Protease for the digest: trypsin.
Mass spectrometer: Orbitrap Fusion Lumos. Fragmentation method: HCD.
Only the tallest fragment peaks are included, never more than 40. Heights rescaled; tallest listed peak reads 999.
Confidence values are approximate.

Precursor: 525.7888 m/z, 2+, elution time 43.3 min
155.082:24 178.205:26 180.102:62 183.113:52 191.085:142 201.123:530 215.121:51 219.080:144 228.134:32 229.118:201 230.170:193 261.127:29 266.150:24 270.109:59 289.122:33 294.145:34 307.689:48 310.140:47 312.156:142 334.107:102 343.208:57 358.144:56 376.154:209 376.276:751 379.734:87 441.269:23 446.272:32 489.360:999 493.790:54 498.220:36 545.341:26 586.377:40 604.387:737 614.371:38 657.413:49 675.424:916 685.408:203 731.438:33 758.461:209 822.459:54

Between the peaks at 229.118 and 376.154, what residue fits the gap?
gap=147.036; residue=methionine (M) with oxidation; residue mass=147.035

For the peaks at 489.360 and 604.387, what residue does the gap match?
The separation is 115.027, consistent with aspartate (D) at residue mass 115.027.

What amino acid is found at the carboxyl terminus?
Lysine (K)

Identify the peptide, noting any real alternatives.
DLM(ox)ADLK(tmt) [99%]

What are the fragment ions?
[(489.360, "y2+"), (675.424, "y4+"), (376.276, "y1+"), (604.387, "y3+"), (201.123, "a2+"), (376.154, "b3+"), (758.461, "y5-CH4SO+"), (229.118, "b2+"), (230.170, "intact tag"), (219.080, "int. M(ox)A"), (312.156, "b3-CH4SO+"), (191.085, "int. M(ox)A-CO"), (334.107, "int. M(ox)AD"), (358.144, "b3-H2O+"), (822.459, "y5+"), (493.790, "parent-CH4SO++"), (657.413, "y4-H2O+"), (586.377, "y3-H2O+"), (498.220, "b5-CH4SO+"), (261.127, "int. LM(ox)")]

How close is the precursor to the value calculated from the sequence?
Using the theoretical m/z of 525.7888, one obtains an error of +0.1 ppm.